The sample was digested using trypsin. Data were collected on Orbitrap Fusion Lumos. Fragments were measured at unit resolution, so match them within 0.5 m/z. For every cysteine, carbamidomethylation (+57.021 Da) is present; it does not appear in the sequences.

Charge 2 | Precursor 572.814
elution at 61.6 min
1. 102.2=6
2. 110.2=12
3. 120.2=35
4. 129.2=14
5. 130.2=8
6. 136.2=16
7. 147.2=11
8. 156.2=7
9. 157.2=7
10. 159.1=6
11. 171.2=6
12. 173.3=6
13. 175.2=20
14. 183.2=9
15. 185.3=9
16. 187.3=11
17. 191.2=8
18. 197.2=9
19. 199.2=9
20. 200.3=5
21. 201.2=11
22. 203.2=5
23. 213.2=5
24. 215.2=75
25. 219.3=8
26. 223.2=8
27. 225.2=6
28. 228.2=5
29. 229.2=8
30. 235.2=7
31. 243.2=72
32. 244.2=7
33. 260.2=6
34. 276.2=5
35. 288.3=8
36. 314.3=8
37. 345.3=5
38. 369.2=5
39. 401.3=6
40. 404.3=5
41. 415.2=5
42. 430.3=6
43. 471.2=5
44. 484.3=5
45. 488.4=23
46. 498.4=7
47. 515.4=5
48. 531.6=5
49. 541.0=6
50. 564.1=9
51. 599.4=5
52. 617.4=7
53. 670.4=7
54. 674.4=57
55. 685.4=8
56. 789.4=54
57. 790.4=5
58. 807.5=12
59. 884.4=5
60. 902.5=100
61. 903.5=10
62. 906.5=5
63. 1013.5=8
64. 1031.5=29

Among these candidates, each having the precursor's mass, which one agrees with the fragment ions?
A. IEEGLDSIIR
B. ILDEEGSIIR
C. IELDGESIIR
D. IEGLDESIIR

Answer: C
In terms of matched b and y ions, the counts are 7 for A, 7 for B, 11 for C and 8 for D.

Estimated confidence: confident, 99%
Explained peaks: 175.2 y1, 215.2 a2, 225.2 b2-H2O, 243.2 b2, 288.3 y2, 401.3 y3, 471.2 b4, 488.4 y4, 564.1 prec-H2O^2, 599.4 y5-H2O, 617.4 y5, 674.4 y6, 789.4 y7, 790.4 y7+i, 884.4 y8-H2O, 902.5 y8, 903.5 y8+i, 1013.5 y9-H2O, 1031.5 y9